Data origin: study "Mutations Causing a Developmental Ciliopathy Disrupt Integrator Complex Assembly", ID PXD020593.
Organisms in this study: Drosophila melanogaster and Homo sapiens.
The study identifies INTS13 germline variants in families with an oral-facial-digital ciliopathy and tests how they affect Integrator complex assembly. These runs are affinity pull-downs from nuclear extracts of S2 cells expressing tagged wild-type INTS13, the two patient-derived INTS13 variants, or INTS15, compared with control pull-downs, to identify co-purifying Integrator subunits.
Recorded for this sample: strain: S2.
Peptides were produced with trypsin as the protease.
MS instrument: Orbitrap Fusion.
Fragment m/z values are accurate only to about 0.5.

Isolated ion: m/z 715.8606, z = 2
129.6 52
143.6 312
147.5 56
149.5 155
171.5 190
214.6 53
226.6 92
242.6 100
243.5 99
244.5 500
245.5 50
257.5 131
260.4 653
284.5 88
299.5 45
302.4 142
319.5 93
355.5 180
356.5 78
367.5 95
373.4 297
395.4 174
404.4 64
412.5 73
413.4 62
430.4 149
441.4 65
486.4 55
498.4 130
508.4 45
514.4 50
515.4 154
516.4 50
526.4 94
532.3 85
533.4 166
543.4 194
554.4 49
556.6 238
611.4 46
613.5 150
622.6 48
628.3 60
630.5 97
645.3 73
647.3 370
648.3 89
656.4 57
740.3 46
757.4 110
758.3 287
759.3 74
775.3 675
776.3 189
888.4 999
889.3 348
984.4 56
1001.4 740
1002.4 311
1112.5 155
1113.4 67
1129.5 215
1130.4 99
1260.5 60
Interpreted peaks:
- y2 +PK, 244.5
- y3 +E, 373.4
- y4 +C(cam), 533.4
- y5 +N, 647.3
- y6 +Q, 775.3
- y7 +I, 888.4
- y8 +L, 1001.4
- y9 +Q, 1129.5
- b3 +GIM, 302.4
- b4 +Q, 430.4
- b5 +L, 543.4
- b6 +I, 656.4
- y6-18, 757.4
- y9-18(2+), 556.6
- b4-18, 412.5
- b5-17, 526.4
- a5 or y4-18, 515.4
- y5 isotope, 648.3
- y6 isotope, 776.3
- y7 isotope, 889.3
- y8 isotope, 1002.4
- y9 isotope, 1130.4
Candidates, best first:
1. GIMQLIQNC(cam)EPK	99%
Modifications: carbamidomethylation on C9
Elemental formula: C60H103N17O19S2
Theoretical neutral mass: 1429.7058 Da
Error: +0.6 ppm
Intensity explained: 58%
Bond coverage: 8 of 11
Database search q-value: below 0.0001
Source protein: Integrator complex subunit 11 (IntS11, Q9VAH9)
Position in protein: 397-408
Observed mass: 1429.707 Da